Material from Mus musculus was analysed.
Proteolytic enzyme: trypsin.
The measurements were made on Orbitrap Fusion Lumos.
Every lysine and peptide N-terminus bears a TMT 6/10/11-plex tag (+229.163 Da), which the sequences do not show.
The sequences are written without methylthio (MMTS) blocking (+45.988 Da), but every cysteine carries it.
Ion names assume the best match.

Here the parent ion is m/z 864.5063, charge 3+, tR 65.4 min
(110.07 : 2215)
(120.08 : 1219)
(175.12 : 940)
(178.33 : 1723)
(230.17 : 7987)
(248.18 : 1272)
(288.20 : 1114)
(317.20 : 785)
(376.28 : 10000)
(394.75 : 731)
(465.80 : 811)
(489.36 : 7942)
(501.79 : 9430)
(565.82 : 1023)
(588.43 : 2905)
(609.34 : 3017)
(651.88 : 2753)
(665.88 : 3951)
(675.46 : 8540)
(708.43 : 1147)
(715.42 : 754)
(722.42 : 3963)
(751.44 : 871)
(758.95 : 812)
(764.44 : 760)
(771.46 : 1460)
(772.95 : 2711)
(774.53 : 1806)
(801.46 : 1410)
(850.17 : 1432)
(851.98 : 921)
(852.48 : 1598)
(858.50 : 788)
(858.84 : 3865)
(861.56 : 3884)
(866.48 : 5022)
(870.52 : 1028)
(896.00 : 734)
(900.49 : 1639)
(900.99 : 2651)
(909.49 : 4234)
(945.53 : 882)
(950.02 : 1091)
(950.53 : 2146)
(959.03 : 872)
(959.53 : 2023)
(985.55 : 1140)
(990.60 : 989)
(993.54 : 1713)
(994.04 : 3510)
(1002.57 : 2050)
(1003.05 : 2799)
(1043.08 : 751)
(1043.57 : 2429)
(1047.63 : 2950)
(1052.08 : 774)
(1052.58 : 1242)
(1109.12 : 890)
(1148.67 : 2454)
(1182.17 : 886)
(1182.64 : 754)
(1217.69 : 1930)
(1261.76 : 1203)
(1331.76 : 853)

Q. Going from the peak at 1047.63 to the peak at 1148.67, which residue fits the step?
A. Gap of 101.04 observed, consistent with residue mass 101.05 for threonine (T).

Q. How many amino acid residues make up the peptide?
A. It contains 20 residues.

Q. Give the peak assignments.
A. cleaved tag at 230.17, b1 at 317.20, y1 at 376.28, b5(2+) at 394.75, y2 at 489.36, b7(2+) at 501.79, b8(2+) at 565.82, y3 at 588.43, b9(2+) at 609.34, b10(2+) at 665.88, y4 at 675.46, b11(2+) at 722.42, b12-NH3(2+) at 764.44, b5-NH3 at 771.46, b12(2+) at 772.95, y5 at 774.53, b13(2+) at 801.46, prec-H2O(3+) at 858.50, prec-NH3(3+) at 858.84, y6 at 861.56, b6-NH3 at 870.52, b15-H2O(2+) at 900.49, b15-H2O(2+) iso1 at 900.99, b15(2+) at 909.49, b16-H2O(2+) at 950.02, b16-H2O(2+) iso1 at 950.53, b16(2+) at 959.03, b7-NH3 at 985.55, y7 at 990.60, b17-H2O(2+) at 993.54, b17-H2O(2+) iso1 at 994.04, b7 at 1002.57, b18-H2O(2+) at 1043.08, b18-NH3(2+) at 1043.57, y8 at 1047.63, b18(2+) at 1052.08, b18(2+) iso1 at 1052.58, y9 at 1148.67, y10 at 1261.76

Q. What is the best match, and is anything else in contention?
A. STTLRVDQSILTGESVSVIK (prob. 99%)

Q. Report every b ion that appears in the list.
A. b1, b5, b7, b8, b9, b10, b11, b12, b13, b15, b16 and b18.

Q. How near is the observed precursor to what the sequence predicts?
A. Taking 864.5055 as the calculated m/z, the error equals +0.9 ppm.

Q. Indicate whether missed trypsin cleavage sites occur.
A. Missed cleavage count: 1; located after R5.